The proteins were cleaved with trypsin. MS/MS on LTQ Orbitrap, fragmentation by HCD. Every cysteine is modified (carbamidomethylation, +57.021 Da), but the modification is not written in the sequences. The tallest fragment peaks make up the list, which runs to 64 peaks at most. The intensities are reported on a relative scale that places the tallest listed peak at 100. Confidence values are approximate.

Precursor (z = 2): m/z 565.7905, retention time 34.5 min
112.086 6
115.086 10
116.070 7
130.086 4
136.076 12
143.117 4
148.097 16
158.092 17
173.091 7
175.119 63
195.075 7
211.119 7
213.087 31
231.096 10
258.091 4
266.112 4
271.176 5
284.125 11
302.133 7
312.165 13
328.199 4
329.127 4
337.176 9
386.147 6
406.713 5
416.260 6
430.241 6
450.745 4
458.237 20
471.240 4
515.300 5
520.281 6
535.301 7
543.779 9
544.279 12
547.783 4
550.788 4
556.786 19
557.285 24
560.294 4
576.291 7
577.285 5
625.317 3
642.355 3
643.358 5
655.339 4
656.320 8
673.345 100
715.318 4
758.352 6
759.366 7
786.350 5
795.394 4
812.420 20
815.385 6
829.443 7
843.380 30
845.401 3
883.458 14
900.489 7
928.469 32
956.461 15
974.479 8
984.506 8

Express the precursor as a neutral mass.
Neutral mass: 1129.566 Da; formula: (m/z − 1.00728) × 2.

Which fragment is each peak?
* 175.12 = y1 +R
* 416.26 = y4 +AGL
* 576.29 = y5 +C
* 673.35 = y6 +P
* 337.18 = y6^2+
* 829.44 = y7 +R
* 900.49 = y8 +A
* 450.75 = y8^2+
* 231.10 = b2 +[+42.0106]-ST
* 302.13 = b3 +A
* 458.24 = b4 +R
* 715.32 = b6 +PC
* 786.35 = b7 +A
* 843.38 = b8 +G
* 956.46 = b9 +L
* 158.09 = y1-NH3
* 271.18 = y2-NH3
* 328.20 = y3-NH3
* 656.32 = y6-NH3
* 812.42 = y7-NH3
* 406.71 = y7-NH3^2+
* 883.46 = y8-NH3
* 984.51 = y9-NH3
* 213.09 = b2-H2O
* 284.13 = b3-H2O
* 430.24 = a4
* 815.39 = a8
* 928.47 = a9
* 556.79 = p-H2O^2+
* 557.29 = p-NH3^2+
* 173.09 = internal TA
* 258.09 = internal PC
* 329.13 = internal PCA
* 386.15 = internal PCAG
* 112.09 = Imm-R-NH3

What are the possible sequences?
[+42.0106]-STARPCAGLR
Assignment confidence: secure
Also possible: none